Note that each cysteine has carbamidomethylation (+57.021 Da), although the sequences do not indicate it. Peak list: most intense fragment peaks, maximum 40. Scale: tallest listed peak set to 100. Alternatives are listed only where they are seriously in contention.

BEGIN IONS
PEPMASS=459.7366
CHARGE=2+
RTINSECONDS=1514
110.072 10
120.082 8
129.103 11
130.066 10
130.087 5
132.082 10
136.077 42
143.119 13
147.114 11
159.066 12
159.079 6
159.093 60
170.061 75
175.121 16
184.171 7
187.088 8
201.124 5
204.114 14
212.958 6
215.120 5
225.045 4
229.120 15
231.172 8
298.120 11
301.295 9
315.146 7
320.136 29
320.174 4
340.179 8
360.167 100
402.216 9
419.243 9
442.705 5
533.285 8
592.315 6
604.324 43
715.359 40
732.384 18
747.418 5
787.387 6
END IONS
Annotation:
y1 +R	175.121
y3 +PF	419.243
y4 +N	533.285
y5 +A	604.324
y6 +Q	732.384
b2 +WQ	315.146
y3-NH3	402.216
y6-NH3	715.359
b2-NH3	298.120
immonium F	120.082
immonium W	159.093
Peptide: WQANPFR (confidence 99%)
Modified residues: none
Error: +8.6 ppm
Intensity explained: 34%
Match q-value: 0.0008
Protein's organism: Homo sapiens
Specificity: one end was not made by the enzyme
Order taken from the database: P5-F6

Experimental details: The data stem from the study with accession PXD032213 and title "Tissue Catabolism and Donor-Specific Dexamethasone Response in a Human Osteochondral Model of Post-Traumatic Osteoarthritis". The sample comes from Homo sapiens. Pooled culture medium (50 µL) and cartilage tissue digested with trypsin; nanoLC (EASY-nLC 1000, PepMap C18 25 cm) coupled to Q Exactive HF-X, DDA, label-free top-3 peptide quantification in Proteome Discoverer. The sample was digested using trypsin. MS instrument: Q Exactive HF-X | fragmentation: HCD.